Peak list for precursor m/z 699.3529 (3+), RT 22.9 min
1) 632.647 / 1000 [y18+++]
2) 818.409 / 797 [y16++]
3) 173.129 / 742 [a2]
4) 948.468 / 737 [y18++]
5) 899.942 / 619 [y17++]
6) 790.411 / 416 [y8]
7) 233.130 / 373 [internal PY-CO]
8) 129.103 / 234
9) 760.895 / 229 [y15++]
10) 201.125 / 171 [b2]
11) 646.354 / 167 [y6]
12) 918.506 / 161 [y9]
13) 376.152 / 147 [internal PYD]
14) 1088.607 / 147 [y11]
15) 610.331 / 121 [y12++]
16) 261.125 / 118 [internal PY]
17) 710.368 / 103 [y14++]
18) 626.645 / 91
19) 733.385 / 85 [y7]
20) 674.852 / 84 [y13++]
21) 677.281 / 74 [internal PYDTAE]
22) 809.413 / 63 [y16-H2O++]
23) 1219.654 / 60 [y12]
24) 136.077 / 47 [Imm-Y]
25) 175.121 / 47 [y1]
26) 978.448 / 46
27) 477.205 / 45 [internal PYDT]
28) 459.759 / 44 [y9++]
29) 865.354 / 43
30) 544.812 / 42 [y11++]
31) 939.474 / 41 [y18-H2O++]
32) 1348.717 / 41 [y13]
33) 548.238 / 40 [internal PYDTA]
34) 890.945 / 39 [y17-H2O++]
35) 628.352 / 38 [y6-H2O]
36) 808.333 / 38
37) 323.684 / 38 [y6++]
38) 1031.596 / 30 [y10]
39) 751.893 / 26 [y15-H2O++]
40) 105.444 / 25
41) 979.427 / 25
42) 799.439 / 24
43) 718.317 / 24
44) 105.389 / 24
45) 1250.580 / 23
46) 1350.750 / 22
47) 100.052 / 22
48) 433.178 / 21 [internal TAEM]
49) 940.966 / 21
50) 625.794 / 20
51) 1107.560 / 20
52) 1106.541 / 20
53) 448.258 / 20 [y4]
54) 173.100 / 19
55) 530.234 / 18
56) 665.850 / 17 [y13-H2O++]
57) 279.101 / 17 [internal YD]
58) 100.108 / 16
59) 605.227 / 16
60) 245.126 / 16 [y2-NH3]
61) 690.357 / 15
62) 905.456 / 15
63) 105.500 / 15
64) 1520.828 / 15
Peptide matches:
1. SLPYDTAEMGLKGSPTSVSR - very strong
Mods: none; Formula: C89H146N24O32S; Mass error: +5.4 ppm; Backbone bonds with an ion: 15 of 19; Organism: Acididesulfobacillus acetoxydans; Stretches of unproven order: S1-L2, P15-T16, S17-S19

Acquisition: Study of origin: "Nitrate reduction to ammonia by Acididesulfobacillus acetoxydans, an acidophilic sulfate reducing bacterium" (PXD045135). The sample was sourced from Acididesulfobacillus acetoxydans. Recorded for this sample: strain: DSM 29876; material: cells; medium: anoxic basal medium with glycerol and yeast extract; time: mid-exponential phase; treatment: nitrate as electron acceptor (20 mM nitrate). The proteins underwent trypsin digestion. Acquisition details: instrument Orbitrap Exploris 480, fragmentation HCD.